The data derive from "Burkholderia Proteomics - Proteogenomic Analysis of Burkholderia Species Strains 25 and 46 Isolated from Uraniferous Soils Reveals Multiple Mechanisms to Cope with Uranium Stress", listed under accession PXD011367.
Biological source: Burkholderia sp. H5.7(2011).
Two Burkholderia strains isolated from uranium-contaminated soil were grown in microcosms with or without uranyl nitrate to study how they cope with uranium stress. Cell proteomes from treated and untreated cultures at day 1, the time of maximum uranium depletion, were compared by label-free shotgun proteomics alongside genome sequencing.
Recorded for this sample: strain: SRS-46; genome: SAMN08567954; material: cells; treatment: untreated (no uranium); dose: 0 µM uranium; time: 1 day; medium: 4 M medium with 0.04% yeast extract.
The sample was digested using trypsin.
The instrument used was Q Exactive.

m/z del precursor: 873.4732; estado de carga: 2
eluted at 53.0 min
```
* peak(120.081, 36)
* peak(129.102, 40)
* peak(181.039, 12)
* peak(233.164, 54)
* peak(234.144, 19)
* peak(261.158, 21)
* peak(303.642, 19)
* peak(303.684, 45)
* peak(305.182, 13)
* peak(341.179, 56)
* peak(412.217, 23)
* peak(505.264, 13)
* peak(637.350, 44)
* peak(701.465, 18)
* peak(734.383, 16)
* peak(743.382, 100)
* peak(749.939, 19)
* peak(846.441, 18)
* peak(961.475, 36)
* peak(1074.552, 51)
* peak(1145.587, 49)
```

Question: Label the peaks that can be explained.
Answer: 234.144 (y2) | 305.182 (y3) | 505.264 (y5) | 846.441 (y8) | 961.475 (y9) | 1074.552 (y10) | 1145.587 (y11) | 637.350 (y12(2+)) | 743.382 (y14(2+)) | 261.158 (b2) | 129.102 (y1-H2O) | 734.383 (y14-H2O(2+)) | 233.164 (a2) | 341.179 (PDK internal) | 412.217 (PDKA internal) | 120.081 (immonium F)

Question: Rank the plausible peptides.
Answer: FLPDKAIDLIDEAASK
Estimated confidence: 99%

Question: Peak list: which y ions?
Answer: y2, y3, y5, y8, y9, y10, y11, y12 and y14.

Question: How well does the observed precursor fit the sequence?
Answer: Taking 873.4696 as the calculated m/z, the error equals +4.1 ppm.

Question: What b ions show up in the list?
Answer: b2.

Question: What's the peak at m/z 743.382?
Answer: Peak at m/z 743.382, assigned y14(2+): the last 14 residues (PDKAIDLIDEAASK), charge 2+.